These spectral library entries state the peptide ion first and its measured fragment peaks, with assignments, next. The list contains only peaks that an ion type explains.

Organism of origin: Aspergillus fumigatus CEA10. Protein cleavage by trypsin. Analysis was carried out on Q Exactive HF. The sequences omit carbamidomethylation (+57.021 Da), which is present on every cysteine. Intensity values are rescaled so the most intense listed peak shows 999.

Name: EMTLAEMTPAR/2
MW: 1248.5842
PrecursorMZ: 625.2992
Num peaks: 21
157.13 65 LA-CO internal
175.12 211 y1
185.13 64 LA internal
187.14 295 TL-CO internal
201.09 100 AE internal
215.14 119 TL internal
233.10 459 a2
243.08 137 b2-H2O
261.09 216 b2
326.18 296 y3-NH3
343.21 254 y3
344.13 428 b3-H2O
362.14 145 b3
444.26 190 y4
457.21 94 b4-H2O
575.30 407 y5
686.33 70 y6-H2O
704.34 629 y6
775.38 999 y7
888.46 245 y8
989.50 326 y9
Match probability: 99%

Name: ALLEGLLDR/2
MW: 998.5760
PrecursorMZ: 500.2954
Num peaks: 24
143.12 51 GL-CO internal
157.13 999 a2
158.09 67 y1-NH3
171.11 36 GL internal
175.12 610 y1
185.13 597 b2
187.07 36 EG internal
199.18 109 LL-CO internal
215.14 241 LE-CO internal
227.17 55 LL internal
229.12 47 LD internal
243.13 136 LE internal
273.12 74 y2-NH3
290.15 48 y2
298.21 51 b3
300.15 129 LEG internal
386.20 104 y3-NH3
403.23 128 y3
516.31 69 y4
556.31 43 y5-NH3
573.34 854 y5
684.37 144 y6-H2O
702.38 735 y6
815.46 588 y7
Match probability: 99%

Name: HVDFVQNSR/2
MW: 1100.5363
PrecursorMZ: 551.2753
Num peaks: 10
120.08 97 F immonium
175.12 179 y1
209.14 999 a2
237.13 379 b2
263.10 100 DF internal
334.15 84 b3-H2O
362.17 105 VDF internal
750.39 327 y6
865.42 478 y7
964.49 234 y8
Match probability: 98%

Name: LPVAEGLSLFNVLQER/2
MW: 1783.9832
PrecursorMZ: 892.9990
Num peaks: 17
120.08 476 F immonium
169.13 648 PV-CO internal
175.12 768 y1
183.15 748 a2
197.13 385 PV internal
211.14 999 b2
258.11 330 QE internal
268.17 851 PVA internal
292.21 303 b3-H2O
381.25 441 b4
397.21 408 PVAE internal
545.31 332 y4
758.40 373 y6
905.48 295 y7
1105.60 803 y9
1275.70 818 y11
1475.79 501 y13
Match probability: 99%

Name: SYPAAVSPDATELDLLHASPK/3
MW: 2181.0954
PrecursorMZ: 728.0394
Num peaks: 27
129.10 335 y1-H2O
130.09 198 y1-NH3
136.08 440 Y immonium
141.10 539 PA-CO internal
147.11 314 y1
157.10 113 y3-H2O++
169.10 867 PA internal
185.09 180 SP internal
213.09 293 PD internal
223.11 947 a2
231.10 116 TE internal
240.13 999 PAA internal
244.16 368 y2
251.10 129 b2
284.13 212 PDA internal
300.12 158 SPD internal
331.20 274 y3
339.20 219 PAAV internal
402.23 152 y4
426.23 181 PAAVS internal
539.30 326 y5
652.38 146 y6
765.45 211 y7
880.48 321 y8
993.57 248 y9
1122.61 111 y10
1223.66 125 y11
Match probability: 99%